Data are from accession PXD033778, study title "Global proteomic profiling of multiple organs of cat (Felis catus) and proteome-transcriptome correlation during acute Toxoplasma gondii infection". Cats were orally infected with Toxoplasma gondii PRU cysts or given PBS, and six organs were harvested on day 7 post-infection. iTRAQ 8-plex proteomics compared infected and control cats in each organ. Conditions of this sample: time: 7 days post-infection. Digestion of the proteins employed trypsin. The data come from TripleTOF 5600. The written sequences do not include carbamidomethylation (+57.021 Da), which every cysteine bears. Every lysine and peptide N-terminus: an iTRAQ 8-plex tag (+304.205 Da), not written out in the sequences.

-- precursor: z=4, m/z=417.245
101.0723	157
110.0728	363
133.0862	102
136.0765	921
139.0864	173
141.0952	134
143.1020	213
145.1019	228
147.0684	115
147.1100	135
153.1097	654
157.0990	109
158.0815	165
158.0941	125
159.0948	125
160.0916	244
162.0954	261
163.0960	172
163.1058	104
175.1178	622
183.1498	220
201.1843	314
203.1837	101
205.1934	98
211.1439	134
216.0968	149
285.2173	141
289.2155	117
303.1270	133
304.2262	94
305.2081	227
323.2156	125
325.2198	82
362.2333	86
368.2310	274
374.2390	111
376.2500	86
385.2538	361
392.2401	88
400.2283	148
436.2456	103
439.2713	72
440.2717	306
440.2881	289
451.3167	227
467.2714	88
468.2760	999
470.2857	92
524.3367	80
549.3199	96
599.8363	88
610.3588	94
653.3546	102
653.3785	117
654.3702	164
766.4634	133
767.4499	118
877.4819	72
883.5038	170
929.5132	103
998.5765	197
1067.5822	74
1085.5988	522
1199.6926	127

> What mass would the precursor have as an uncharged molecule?
First m/z − 1.00728, then × 4: 1664.951 Da.

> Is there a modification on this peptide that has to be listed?
No modifications to list.

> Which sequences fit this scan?
YISSQIERPIR [secure]

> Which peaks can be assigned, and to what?
136.0765 = immonium Y, 158.0941 = y1-NH3, 175.1178 = y1, 303.1270 = int SSQ, 305.2081 = cleaved tag, 368.2310 = y3-NH3, 385.2538 = y3, 392.2401 = y6²⁺, 400.2283 = y10³⁺, 440.2881 = a1, 468.2760 = b1, 524.3367 = y4-NH3, 599.8363 = y10²⁺, 653.3785 = y5-NH3, 766.4634 = y6-NH3, 998.5765 = y8, 1067.5822 = y9-H2O, 1085.5988 = y9

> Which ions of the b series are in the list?
b1.

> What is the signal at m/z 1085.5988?
The identity of the m/z 1085.5988 peak is y9: the last 9 residues (SSQIERPIR), charge 1+.

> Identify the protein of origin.
U5 small nuclear ribonucleoprotein 200 kDa helicase (SNRNP200, A0ABI7YFE0), residues 1476 to 1486.

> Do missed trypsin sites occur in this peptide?
No missed sites.